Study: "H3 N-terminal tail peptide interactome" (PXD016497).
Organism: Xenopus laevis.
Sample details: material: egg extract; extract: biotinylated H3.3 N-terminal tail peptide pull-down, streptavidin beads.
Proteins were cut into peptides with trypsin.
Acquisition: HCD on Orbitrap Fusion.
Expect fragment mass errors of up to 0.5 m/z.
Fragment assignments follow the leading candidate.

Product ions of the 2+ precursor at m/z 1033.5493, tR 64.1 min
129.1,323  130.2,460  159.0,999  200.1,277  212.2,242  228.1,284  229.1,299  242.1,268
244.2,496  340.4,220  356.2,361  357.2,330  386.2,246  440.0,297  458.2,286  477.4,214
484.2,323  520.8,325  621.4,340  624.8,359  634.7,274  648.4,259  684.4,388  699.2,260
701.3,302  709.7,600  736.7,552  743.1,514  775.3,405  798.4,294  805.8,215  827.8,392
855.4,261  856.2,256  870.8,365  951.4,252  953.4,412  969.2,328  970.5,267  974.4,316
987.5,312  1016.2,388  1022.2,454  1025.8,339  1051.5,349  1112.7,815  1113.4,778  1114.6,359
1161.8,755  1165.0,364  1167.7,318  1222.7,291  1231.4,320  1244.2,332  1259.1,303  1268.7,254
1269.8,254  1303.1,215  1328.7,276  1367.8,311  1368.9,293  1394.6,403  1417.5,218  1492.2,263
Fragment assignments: y8 = 953.4; y10 = 1167.7; y11 = 1268.7; y11(2+) = 634.7; y12 = 1367.8; y12(2+) = 684.4; y15(2+) = 855.4; b2 = 244.2; b4 = 458.2; b6 = 699.2; b7 = 798.4; b3-NH3 = 340.4; a11 = 1222.7; y11 M+1 = 1269.8; y12 M+1 = 1368.9
Top candidate: NELTLQVTTLHAALEQER
Confidence: 90%
Modified residues: none
Chemical formula: C88H148N26O31
Mass error: +1.8 ppm
Share of listed intensity explained: 20%
Bond coverage: 7 of 17
Precursor neutral mass: 2065.084 Da
Residues the ladder does not order: N1-E2, L5-Q6, T9-L10, H11-R18